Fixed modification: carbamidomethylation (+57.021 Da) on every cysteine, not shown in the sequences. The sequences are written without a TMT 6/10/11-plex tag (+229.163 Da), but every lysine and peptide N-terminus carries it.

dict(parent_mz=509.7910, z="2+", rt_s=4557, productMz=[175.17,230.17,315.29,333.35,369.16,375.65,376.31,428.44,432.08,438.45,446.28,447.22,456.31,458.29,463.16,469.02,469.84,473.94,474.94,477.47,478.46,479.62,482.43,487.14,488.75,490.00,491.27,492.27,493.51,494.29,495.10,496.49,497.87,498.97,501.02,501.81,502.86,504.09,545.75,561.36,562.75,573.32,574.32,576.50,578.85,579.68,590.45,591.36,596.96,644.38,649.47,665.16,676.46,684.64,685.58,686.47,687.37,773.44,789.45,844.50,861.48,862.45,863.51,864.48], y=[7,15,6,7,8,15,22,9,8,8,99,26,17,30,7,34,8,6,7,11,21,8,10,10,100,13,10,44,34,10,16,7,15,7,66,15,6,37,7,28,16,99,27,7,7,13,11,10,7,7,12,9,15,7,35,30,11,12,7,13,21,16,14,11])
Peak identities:
m/z 175.17: y1 +R
m/z 333.35: y3 +SA
m/z 446.28: y4 +L
m/z 561.36: y5 +D
m/z 676.46: y6 +D
m/z 458.29: b2 +ID
m/z 573.32: b3 +D
m/z 773.44: b5 +LS
m/z 844.50: b6 +A
m/z 315.29: a1
m/z 501.02: p-H2O²⁺
m/z 447.22: y4 iso1
m/z 574.32: b3 iso1
Rank 1: IDDLSAR (0.99)
Mods: only the fixed ones | Calculated monoisotopic mass: 1017.5658 Da | Precursor error: +1.7 ppm | Matched intensity: 35% | Precursor neutral mass: 1017.567 Da

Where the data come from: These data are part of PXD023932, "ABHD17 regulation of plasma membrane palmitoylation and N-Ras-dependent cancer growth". Source organism: Homo sapiens. The sample: strain: OCI-AML3; material: cells. Protein cleavage by trypsin. Fragmentation | CID. Fragment tolerance: 0.5 m/z.